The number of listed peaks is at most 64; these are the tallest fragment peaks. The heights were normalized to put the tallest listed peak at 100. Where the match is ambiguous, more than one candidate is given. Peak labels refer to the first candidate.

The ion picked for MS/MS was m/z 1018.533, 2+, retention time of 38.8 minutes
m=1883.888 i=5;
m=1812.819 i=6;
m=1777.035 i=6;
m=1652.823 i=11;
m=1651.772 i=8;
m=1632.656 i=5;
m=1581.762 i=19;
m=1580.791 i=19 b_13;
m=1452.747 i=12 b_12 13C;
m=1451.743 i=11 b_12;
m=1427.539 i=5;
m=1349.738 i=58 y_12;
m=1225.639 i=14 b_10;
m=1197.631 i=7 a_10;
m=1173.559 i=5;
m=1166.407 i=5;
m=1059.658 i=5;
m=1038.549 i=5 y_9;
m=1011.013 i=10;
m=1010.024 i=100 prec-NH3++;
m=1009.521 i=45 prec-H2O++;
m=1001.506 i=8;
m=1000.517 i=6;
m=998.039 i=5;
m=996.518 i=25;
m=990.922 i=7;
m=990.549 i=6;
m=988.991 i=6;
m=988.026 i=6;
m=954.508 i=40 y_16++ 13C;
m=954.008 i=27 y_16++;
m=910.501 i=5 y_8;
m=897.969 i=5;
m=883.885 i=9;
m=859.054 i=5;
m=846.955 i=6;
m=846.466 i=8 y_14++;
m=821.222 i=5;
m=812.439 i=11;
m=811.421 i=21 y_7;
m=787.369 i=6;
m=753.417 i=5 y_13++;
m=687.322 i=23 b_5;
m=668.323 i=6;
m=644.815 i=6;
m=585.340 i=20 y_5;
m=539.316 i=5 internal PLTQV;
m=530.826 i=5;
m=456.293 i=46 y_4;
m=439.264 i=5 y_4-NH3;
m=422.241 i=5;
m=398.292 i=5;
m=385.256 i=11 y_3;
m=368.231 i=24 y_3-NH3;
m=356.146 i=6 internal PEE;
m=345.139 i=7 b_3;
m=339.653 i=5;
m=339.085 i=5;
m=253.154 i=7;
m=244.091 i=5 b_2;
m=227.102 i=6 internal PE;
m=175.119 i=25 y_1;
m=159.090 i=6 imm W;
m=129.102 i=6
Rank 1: ENTWRPLTQVPEEAPLR (firm, 99%)
Mods: none
Formula: C90H142N26O28
Theoretical neutral mass: 2035.0487 Da
Explained intensity: 69%
Cleavages seen: 12 of 16
Measured neutral mass: 2035.051 Da

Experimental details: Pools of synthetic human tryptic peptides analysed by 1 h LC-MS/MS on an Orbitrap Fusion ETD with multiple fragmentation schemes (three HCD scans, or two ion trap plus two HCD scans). Recorded for this sample: run type: standard. Fragmentation method: HCD. No biological sample was used; the peptides were synthesised.